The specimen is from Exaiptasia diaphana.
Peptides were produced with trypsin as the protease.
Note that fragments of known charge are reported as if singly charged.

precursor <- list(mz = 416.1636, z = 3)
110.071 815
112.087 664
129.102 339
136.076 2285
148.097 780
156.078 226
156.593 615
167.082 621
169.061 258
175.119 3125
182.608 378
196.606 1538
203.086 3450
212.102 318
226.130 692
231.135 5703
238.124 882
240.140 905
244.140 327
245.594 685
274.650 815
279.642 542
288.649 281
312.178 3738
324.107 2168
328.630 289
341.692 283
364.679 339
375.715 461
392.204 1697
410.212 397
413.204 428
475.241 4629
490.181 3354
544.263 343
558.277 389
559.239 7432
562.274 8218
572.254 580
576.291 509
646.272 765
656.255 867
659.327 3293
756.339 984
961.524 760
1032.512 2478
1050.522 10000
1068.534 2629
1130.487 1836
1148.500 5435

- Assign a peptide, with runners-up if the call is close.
  1. RS(ph)PS(ph)PSYHR - very strong

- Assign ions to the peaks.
  immonium H (110.071) | immonium R-NH3 (112.087) | immonium Y (136.076) | y2++ (156.593) | y1 (175.119) | b2-H3PO4 (226.130) | y3++ (238.124) | b4-H3PO4++ (245.594) | y2 (312.178) | b2 (324.107) | y6-H3PO4++ (364.679) | y7-H3PO4++ (413.204) | y3 (475.241) | b4-H3PO4 (490.181) | y4-H2O (544.263) | y4 (562.274) | y5 (659.327)

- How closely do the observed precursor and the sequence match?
  The calculated value is m/z 416.1637, and the resulting error is -0.3 ppm.

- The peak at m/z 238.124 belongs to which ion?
  Ion: y3++. m/z: 238.124. Corresponds to the last 3 residues (YHR), charge 2+.

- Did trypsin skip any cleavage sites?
  Yes, 1; the enzyme did not cut after R1.

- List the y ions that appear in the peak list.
  y1, y2, y3, y4 and y5.